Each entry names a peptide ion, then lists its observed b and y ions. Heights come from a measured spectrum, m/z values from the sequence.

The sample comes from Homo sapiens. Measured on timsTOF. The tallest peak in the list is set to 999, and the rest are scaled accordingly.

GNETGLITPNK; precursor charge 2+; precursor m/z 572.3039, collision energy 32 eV
	843.4935 / 999 = y8
	459.2562 / 953 = y4
	742.4457 / 884 = y7
	572.3402 / 758 = y5
	972.5360 / 735 = y9
	572.2675 / 723 = b6
	301.1143 / 666 = b3
	358.2085 / 528 = y3
	685.4243 / 253 = y6

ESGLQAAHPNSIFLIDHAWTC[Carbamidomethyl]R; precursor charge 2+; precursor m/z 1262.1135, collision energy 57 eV
	622.2766 / 999 = y4
	830.3726 / 730 = y6
	794.3792 / 640 = b8
	586.2831 / 512 = b6
	1005.4749 / 500 = b10
	945.3995 / 269 = y7

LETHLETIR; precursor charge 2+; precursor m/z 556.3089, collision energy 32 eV
	518.2933 / 999 = y4
	631.3774 / 940 = y5
	869.4839 / 934 = y7
	768.4363 / 699 = y6
	594.3246 / 558 = b5
	481.2405 / 523 = b4
	824.4149 / 488 = b7
	243.1339 / 388 = b2
	723.3672 / 270 = b6
	389.2507 / 247 = y3
	998.5266 / 229 = y8
	937.4989 / 147 = b8

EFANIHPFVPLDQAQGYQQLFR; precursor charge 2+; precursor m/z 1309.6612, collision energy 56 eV
	563.3300 / 999 = y4
	1055.5309 / 791 = b9
	575.2824 / 777 = b5
	712.3413 / 763 = b6
	809.3940 / 139 = b7